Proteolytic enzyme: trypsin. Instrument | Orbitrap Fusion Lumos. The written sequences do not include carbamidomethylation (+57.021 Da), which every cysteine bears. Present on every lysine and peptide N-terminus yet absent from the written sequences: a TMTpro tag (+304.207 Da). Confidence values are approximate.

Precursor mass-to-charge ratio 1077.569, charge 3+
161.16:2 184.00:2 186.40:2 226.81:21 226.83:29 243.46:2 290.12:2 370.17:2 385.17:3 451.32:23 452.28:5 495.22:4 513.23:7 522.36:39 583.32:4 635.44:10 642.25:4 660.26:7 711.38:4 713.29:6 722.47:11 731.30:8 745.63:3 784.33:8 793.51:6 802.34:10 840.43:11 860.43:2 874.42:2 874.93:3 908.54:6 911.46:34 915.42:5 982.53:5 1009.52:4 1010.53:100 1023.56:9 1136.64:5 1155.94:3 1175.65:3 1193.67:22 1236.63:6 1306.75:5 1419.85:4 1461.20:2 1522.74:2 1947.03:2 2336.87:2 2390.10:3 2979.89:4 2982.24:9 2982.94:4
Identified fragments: 451.32 is y1 +K, 522.36 is y2 +A, 635.44 is y3 +I, 722.47 is y4 +S, 793.51 is y5 +A, 908.54 is y6 +D, 1023.56 is y7 +D, 1136.64 is y8 +L, 1193.67 is y9 +G, 1306.75 is y10 +I, 452.28 is b1 +F, 583.32 is b2 +M, 711.38 is b3 +Q, 840.43 is b4 +E, 911.46 is b5 +A, 1010.53 is b6 +V, 1236.63 is b8 +PE, 1522.74 is b12, 1175.65 is y9-H2O, 982.53 is a6, 290.12 is int AM(ox)A, 385.17 is int PEGT, 513.23 is int PEGTGA
Top candidate: FMQEAVPEGTGAM(ox)AAIIGLDDASIAK [firm]
Theoretical neutral mass: 3229.6860 Da
Intensity explained: 67%
Bond coverage: 18 of 25
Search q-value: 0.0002
Precursor neutral mass: 3229.685 Da